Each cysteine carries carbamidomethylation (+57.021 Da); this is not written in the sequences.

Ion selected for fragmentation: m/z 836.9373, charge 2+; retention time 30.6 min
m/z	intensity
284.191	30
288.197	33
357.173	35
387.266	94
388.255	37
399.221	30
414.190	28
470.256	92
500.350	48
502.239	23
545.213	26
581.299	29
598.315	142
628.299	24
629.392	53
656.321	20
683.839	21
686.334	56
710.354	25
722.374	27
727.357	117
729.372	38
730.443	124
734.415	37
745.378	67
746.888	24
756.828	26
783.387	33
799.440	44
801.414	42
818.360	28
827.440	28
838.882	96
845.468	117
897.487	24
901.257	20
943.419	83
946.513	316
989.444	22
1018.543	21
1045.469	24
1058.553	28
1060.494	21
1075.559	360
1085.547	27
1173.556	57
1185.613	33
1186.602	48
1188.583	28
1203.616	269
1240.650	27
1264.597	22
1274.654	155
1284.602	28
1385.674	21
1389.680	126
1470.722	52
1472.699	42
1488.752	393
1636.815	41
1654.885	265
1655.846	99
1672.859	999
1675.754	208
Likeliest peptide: AIVDAQETDTELVLR [99%]
Modified residues: none
Calculated mass: 1671.8679 Da
Explained intensity: 70%
Cleavages seen: 13 of 14
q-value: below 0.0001
Protein: Inosine monophosphate dehydrogenase (PDIGIT_LOCUS2622, A0A9W4U5E7)
Residues: 219-233
Protein's organism: Periconia digitata
Peak identities:
b3: 284.191
y2: 288.197
y3: 387.266
b4: 399.221
b5: 470.256
y4: 500.350
b6-NH3: 581.299
b6: 598.315
y5: 629.392
y12-H2O(2+): 686.334
b7: 727.357
y6: 730.443
y14(2+): 801.414
y7-H2O: 827.440
y7: 845.468
b9: 943.419
y8: 946.513
y9: 1075.559
y10-H2O: 1185.613
y10-NH3: 1186.602
y10: 1203.616
y11: 1274.654
b13: 1385.674
y12: 1389.680
y13-H2O: 1470.722
y13: 1488.752
precursor: 1672.859

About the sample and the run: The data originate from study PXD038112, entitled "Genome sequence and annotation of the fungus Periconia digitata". Taxon: Periconia digitata. Sample conditions: strain: Y3 (CNCM I-4278); material: mycelium. Protein digestion was performed with trypsin. Spectra from timsTOF Pro.